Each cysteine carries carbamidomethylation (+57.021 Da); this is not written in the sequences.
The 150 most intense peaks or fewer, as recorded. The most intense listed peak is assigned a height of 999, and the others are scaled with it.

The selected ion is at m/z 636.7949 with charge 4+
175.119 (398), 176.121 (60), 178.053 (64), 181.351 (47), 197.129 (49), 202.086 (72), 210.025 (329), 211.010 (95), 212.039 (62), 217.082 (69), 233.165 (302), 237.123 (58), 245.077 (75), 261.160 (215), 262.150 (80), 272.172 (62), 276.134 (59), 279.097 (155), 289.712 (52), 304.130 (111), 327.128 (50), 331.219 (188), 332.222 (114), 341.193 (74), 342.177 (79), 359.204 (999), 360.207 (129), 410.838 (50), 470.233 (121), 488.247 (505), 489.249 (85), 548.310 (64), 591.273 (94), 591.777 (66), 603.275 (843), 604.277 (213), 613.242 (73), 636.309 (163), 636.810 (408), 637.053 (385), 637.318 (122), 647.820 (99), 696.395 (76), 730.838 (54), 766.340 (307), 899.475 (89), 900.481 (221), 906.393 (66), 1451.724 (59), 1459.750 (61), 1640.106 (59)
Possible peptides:
- LFFQHQGDHALYYGTYDEPSR, 90%
Modifications: none | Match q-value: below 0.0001 | Neutral mass: 2543.150 Da | Order taken from the database: L1-F2, F3-A10, Y12-T15
Annotated peaks:
175.12	y1
176.12	y1 iso1
217.08	internal-DE-CO
233.17	a2
245.08	internal-DE
261.16	b2
262.15	y2
276.13	internal-FQ
279.10	internal-YD
341.19	y3-H2O
342.18	y3-NH3
359.20	y3
360.21	y3 iso1
470.23	y4-H2O
488.25	y4
489.25	y4 iso1
591.27	b10^2+
591.78	b10^2+ iso1
603.28	y5
604.28	y5 iso1
647.82	b11^2+
766.34	y6
906.39	y8-H2O

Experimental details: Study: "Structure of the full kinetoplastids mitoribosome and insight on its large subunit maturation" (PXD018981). The study covers Leishmania tarentolae and Trypanosoma cruzi cruzi. Cleavage enzyme: trypsin. Spectra from Q Exactive.